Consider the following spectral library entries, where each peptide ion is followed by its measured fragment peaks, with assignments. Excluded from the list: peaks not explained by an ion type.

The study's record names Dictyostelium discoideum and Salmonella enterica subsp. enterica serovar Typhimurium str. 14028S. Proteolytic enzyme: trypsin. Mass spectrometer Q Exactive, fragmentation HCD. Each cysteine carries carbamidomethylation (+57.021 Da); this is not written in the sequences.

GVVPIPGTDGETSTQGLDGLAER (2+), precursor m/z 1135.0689
[129.102,32] = a2 / [155.081,19] = PG internal / [157.097,58] = b2 / [175.118,44] = y1 / [183.149,206] = PI-CO internal
[197.128,20] = VP internal / [211.143,128] = PI internal / [238.154,24] = b3-H2O / [256.130,25] = PGT internal / [256.166,87] = b3
[304.160,19] = y2 / [310.212,13] = VPI internal / [325.222,33] = a4 / [353.217,148] = b4 / [371.155,112] = PGTD internal
[375.198,42] = y3 / [438.308,19] = a5 / [466.303,27] = b5 / [545.303,171] = y5 / [557.218,50] = PGTDGE internal
[660.328,49] = y6 / [773.408,15] = y7 / [830.434,79] = y8 / [893.414,131] = y18-H2O^2+ / [902.419,999] = y18^2+
[958.498,32] = y9 / [958.956,21] = y19^2+ / [1007.485,76] = y20^2+ / [1057.023,20] = y21^2+ / [1059.540,37] = y10
[1146.573,57] = y11 / [1247.616,76] = y12 / [1376.662,13] = y13 / [1433.684,90] = y14 / [1548.704,26] = y15
[1706.789,17] = y17 / [1803.831,126] = y18
Confidence in the match: confident, 99%

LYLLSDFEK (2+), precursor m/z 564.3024
[120.081,565] = imm. F / [130.086,134] = y1-NH3 / [136.075,999] = imm. Y / [147.112,146] = y1 / [249.159,987] = a2
[277.154,536] = b2 / [625.279,199] = y5 / [738.366,305] = y6 / [851.441,219] = y7
Confidence in the match: confident, 99%